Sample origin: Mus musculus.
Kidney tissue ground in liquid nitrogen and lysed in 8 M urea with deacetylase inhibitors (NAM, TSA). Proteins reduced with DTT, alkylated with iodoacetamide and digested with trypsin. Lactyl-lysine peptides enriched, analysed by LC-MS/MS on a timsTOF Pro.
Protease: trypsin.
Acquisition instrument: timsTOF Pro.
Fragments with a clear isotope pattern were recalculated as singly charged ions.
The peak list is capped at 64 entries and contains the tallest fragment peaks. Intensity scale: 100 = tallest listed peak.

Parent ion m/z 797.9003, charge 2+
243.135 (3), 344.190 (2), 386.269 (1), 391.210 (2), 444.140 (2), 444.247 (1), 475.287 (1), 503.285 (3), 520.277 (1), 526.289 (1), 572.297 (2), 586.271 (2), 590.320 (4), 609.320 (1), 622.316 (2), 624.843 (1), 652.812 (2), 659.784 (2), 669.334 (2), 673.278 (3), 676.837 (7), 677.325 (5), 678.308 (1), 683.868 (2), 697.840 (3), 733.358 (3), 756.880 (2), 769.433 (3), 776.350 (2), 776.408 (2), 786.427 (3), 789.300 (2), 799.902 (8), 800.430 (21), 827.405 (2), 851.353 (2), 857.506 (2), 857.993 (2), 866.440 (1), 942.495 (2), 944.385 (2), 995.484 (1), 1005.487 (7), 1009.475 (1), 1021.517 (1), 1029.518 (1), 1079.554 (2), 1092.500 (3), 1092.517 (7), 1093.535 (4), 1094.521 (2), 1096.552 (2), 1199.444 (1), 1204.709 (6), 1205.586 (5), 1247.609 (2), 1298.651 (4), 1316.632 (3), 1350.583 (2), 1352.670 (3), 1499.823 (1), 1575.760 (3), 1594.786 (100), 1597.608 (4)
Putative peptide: ELFLSK(+86.04)NEEASNK
Confidence: unlikely, 30%
Matched peaks:
243.135  b2
503.285  b4
590.320  b5
676.837  y11++
1005.487  y8
1029.518  b8-H2O
1092.517  y9
1205.586  y10
1247.609  b10
1316.632  b11-H2O
1352.670  y11
1594.786  precursor